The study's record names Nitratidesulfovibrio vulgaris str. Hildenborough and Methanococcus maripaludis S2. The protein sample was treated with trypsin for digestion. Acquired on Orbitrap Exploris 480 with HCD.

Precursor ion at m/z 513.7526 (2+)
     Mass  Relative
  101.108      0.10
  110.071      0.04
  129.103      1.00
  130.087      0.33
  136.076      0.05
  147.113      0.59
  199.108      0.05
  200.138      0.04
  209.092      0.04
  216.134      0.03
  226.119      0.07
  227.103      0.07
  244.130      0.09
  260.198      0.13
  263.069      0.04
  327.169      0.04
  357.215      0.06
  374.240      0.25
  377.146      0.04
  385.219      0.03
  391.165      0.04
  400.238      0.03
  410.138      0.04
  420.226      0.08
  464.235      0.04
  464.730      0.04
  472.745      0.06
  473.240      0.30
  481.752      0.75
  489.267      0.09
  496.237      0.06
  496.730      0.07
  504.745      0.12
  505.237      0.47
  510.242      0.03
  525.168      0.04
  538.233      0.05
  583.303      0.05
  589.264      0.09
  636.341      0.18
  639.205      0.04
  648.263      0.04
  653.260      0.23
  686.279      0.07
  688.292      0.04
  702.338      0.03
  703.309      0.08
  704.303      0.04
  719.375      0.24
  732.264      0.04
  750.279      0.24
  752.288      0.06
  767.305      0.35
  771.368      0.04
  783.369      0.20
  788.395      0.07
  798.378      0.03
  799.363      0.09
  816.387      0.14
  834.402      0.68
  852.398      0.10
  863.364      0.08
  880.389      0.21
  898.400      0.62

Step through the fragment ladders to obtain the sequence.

For precursor m/z 513.7526 and charge 2+: neutral mass 1025.491 Da.

The y series goes from the C-terminus, and its starting value is water plus a proton (19.018):
y1 147.113: +128.095 = K
y2 260.198: +113.085 = L/I
y3 374.240: +114.042 = N
y4 489.267: +115.027 = D
y5 636.341: +147.074 = F
y6 783.369: +147.028 = M(+15.99)
y7 898.400: +115.031 = D
Delta (MH+ - last y): 128.10 = K

b ions read from the N-terminal end; the starting point is a proton (1.007):
b2 244.130: +243.123 = perhaps D + K, or R + S (order unknown)
b3 391.165: +147.035 = M(+15.99)
b4 538.233: +147.068 = F
b5 653.260: +115.027 = D
b6 767.305: +114.045 = N
b7 880.389: +113.084 = L/I
(MH+ - H2O) less the final b ion: 128.10 = K

The peptide comes out as KDM[Oxidation]FDNLK, calculated mass 1025.485 Da. These steps cannot tell L from I.

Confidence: 99%
Interpreted peaks:
a1	101.108
y1-H2O	129.103
y1-NH3	130.087
y1	147.113
a2	216.134
b2-H2O	226.119
b2-NH3	227.103
b2	244.130
y2	260.198
int DM[Oxidation]	263.069
b3-CH4SO	327.169
y3-NH3	357.215
y3	374.240
int FDN	377.146
b3	391.165
int DM[Oxidation]F	410.138
p-CH4SO^2	481.752
y4	489.267
p-H2O^2	504.745
p-NH3^2	505.237
a4	510.242
int DM[Oxidation]FD	525.168
b4	538.233
b5-CH4SO	589.264
y5	636.341
b5	653.260
b6-CH4SO	703.309
y6-CH4SO	719.375
b6-NH3	750.279
b6	767.305
y6	783.369
b7-CH4SO	816.387
y7-CH4SO	834.402
a7	852.398
b7-NH3	863.364
b7	880.389
y7	898.400